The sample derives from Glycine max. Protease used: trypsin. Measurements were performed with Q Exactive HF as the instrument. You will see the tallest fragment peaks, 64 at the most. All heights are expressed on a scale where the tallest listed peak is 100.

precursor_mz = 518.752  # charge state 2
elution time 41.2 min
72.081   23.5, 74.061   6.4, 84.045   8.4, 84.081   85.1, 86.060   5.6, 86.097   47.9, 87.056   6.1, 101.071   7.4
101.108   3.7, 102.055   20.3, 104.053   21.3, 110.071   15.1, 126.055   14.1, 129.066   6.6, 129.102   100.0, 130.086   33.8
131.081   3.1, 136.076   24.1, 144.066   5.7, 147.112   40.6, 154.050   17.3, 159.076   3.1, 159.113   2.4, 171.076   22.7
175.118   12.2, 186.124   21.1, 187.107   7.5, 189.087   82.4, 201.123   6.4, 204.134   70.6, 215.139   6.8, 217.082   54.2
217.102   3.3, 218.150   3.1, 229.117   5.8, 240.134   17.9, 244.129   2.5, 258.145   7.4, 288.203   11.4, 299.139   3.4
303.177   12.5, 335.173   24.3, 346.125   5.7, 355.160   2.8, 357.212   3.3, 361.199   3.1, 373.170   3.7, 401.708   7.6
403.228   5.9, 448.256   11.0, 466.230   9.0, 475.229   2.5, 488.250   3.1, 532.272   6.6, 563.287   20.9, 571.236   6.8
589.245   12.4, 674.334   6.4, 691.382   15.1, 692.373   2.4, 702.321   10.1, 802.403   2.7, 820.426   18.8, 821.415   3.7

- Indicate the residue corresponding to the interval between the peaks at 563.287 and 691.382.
  Subtraction gives 128.095, which matches the residue mass of lysine (K) (128.095).

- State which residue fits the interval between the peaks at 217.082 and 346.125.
  Observed difference: 129.043. Matching residue: glutamate (E). Residue mass: 129.043.

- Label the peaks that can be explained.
  147.112 -> y1; 204.134 -> y2; 335.173 -> y3; 448.256 -> y4; 563.287 -> y5; 691.382 -> y6; 820.426 -> y7; 475.229 -> y8++; 217.082 -> b2; 346.125 -> b3; 589.245 -> b5; 702.321 -> b6; 129.102 -> y1-H2O; 130.086 -> y1-NH3; 186.124 -> y2-H2O; 187.107 -> y2-NH3; 802.403 -> y7-H2O; 401.708 -> y7-H2O++; 466.230 -> y8-H2O++; 571.236 -> b5-H2O; 189.087 -> a2; 674.334 -> a6; 201.123 -> int(DL-CO); 229.117 -> int(DL); 240.134 -> int(EK-H2O); 244.129 -> int(KD); 258.145 -> int(EK); 355.160 -> int(EKD-H2O); 357.212 -> int(KDL); 373.170 -> int(EKD); 488.250 -> int(KDLM); 84.045 -> Imm-E-H2O; 84.081 -> Imm-K-NH3; 86.097 -> Imm-L/I; 101.108 -> Imm-K; 102.055 -> Imm-E; 104.053 -> Imm-M

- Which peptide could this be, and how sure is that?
  SEEKDLMGK
How sure: secure

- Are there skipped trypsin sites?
  Cleavage did not occur after K4; the total is 1.